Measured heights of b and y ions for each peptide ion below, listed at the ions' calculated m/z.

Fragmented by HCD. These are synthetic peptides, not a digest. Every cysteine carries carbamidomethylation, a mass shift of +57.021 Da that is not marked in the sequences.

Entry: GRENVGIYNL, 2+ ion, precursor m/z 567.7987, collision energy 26
[
pic 132.10 intensité 0.090 <y1>
pic 246.14 intensité 0.290 <y2>
pic 307.16 intensité 0.020 <b6++>
pic 363.70 intensité 0.080 <b7++>
pic 409.21 intensité 0.140 <y3>
pic 445.23 intensité 0.050 <b8++>
pic 457.22 intensité 0.040 <b4>
pic 502.25 intensité 0.050 <b9++>
pic 556.28 intensité 0.140 <b5>
pic 579.31 intensité 0.010 <y5>
pic 613.31 intensité 0.200 <b6>
pic 726.39 intensité 1.000 <b7>
pic 889.45 intensité 0.620 <b8>
pic 1003.50 intensité 0.180 <b9>
]

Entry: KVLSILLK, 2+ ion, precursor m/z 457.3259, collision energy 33
[
pic 147.11 intensité 0.567 <y1>
pic 228.17 intensité 0.100 <b2>
pic 260.20 intensité 0.617 <y2>
pic 341.25 intensité 0.050 <b3>
pic 373.28 intensité 0.267 <y3>
pic 428.29 intensité 0.083 <b4>
pic 486.36 intensité 0.083 <y4>
pic 541.37 intensité 0.150 <b5>
pic 573.40 intensité 0.267 <y5>
pic 654.45 intensité 0.167 <b6>
pic 686.48 intensité 1.000 <y6>
pic 767.54 intensité 0.033 <b7>
pic 785.55 intensité 0.617 <y7>
]

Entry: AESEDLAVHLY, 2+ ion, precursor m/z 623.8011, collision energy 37
[
pic 182.08 intensité 0.060 <y1>
pic 201.09 intensité 0.870 <b2>
pic 288.12 intensité 0.130 <b3>
pic 295.17 intensité 0.130 <y2>
pic 432.22 intensité 1.000 <y3>
pic 531.29 intensité 0.180 <y4>
pic 532.19 intensité 0.020 <b5>
pic 602.33 intensité 0.210 <y5>
pic 645.27 intensité 0.010 <b6>
pic 715.41 intensité 0.100 <y6>
pic 830.44 intensité 0.130 <y7>
pic 959.48 intensité 0.030 <y8>
pic 1046.52 intensité 0.090 <y9>
]

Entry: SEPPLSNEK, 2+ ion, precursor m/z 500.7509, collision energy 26
[
pic 217.08 intensité 0.080 <b2>
pic 344.19 intensité 0.030 <y6++>
pic 392.71 intensité 1.000 <y7++>
pic 687.37 intensité 0.070 <y6>
pic 784.42 intensité 0.190 <y7>
]

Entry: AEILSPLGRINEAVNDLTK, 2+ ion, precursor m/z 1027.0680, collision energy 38
[
pic 147.11 intensité 0.310 <y1>
pic 201.09 intensité 1.000 <b2>
pic 248.16 intensité 0.710 <y2>
pic 314.17 intensité 0.930 <b3>
pic 361.24 intensité 0.270 <y3>
pic 427.26 intensité 0.130 <b4>
pic 469.28 intensité 0.030 <b9++>
pic 476.27 intensité 0.150 <y4>
pic 514.29 intensité 0.090 <b5>
pic 590.31 intensité 0.310 <y5>
pic 647.36 intensité 0.020 <b12++>
pic 689.38 intensité 0.060 <y6>
pic 760.42 intensité 0.070 <y7>
pic 770.43 intensité 0.080 <y14++>
pic 781.45 intensité 0.020 <b8>
pic 813.94 intensité 0.090 <y15++>
pic 927.03 intensité 0.020 <y17++>
pic 937.55 intensité 0.090 <b9>
pic 1003.51 intensité 0.020 <y9>
pic 1050.63 intensité 0.030 <b10>
pic 1164.67 intensité 0.070 <b11>
pic 1293.72 intensité 0.200 <b12>
pic 1364.75 intensité 0.100 <b13>
pic 1463.82 intensité 0.080 <b14>
pic 1539.85 intensité 0.170 <y14>
pic 1577.86 intensité 0.060 <b15>
pic 1626.88 intensité 0.070 <y15>
pic 1692.89 intensité 0.210 <b16>
]

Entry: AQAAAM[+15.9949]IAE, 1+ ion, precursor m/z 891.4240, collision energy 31
[
pic 200.10 intensité 0.420 <b2>
pic 219.10 intensité 0.090 <y2>
pic 271.14 intensité 0.830 <b3>
pic 342.18 intensité 0.580 <b4>
pic 413.21 intensité 0.690 <b5>
pic 479.22 intensité 0.390 <y4>
pic 560.25 intensité 1.000 <b6>
pic 673.33 intensité 0.350 <b7>
]